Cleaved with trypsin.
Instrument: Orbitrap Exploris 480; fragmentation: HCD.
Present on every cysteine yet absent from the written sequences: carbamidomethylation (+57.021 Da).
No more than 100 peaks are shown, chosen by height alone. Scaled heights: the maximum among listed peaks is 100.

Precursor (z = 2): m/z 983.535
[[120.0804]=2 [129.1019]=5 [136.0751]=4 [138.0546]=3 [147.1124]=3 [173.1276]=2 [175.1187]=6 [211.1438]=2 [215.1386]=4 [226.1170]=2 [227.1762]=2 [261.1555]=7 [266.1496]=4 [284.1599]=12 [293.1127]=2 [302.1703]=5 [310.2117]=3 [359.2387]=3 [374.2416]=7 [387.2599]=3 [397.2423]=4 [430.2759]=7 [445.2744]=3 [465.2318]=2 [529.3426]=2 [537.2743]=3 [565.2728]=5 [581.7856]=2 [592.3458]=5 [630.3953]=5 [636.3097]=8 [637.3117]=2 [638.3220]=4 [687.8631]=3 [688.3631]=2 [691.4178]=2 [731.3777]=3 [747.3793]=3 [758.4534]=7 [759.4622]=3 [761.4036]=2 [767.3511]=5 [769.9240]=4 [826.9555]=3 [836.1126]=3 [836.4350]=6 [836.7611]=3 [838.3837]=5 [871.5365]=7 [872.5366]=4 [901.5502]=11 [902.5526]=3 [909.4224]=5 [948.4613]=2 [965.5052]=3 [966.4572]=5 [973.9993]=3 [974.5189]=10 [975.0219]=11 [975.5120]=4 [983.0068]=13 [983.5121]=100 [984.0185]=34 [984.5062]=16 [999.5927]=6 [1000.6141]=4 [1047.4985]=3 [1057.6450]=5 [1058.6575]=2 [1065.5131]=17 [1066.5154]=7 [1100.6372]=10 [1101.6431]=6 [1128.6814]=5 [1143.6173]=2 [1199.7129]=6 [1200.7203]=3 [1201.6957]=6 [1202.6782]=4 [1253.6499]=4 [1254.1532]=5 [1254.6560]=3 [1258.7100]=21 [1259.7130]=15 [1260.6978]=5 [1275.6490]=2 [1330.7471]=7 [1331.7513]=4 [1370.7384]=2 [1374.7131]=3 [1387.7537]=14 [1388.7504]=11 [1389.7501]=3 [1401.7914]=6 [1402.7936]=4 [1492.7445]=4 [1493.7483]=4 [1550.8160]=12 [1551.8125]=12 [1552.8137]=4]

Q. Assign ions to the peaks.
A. imm. F at 120.0804, y1-H2O at 129.1019, y1 at 147.1124, y2 at 261.1555, int. VPI at 310.2117, y3 at 374.2416, y4 at 445.2744, a5 at 537.2743, b5 at 565.2728, b12++ at 581.7856, y5 at 592.3458, b6 at 636.3097, b6 isotope at 637.3117, b13++ at 638.3220, b14++ at 687.8631, b14++ isotope at 688.3631, y6 at 691.4178, b15++ at 761.4036, b7 at 767.3511, y15++ at 769.9240, y16++ at 826.9555, b8 at 838.3837, y8 at 901.5502, y8 isotope at 902.5526, b9 at 909.4224, b10 at 966.4572, precursor-H2O++ at 974.5189, precursor-H2O++ isotope at 975.0219, y9 at 1000.6141, b11-H2O at 1047.4985, y10 at 1057.6450, y10 isotope at 1058.6575, b11 at 1065.5131, b11 isotope at 1066.5154, y11 at 1128.6814, y12 at 1199.7129, y12 isotope at 1200.7203, b13 at 1275.6490, y13 at 1330.7471, y13 isotope at 1331.7513, b14 at 1374.7131, y14 at 1401.7914, y14 isotope at 1402.7936

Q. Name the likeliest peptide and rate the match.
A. EAINHAMAAGVPIVFAINK
Confidence: confident, 98%
Likely also present: ITSIYEGTTQLQTVAAIR/2 at m/z 983.04, with y1 at 175.1187, b2 at 215.1386, b3 at 302.1703, y3 at 359.2387, y4 at 430.2759, y5 at 529.3426, y6 at 630.3953, y7 at 758.4534, y8 at 871.5365, y9 at 999.5927, y10 at 1100.6372, y11 at 1201.6957, y12 at 1258.7100, y13 at 1387.7537, y14 at 1550.8160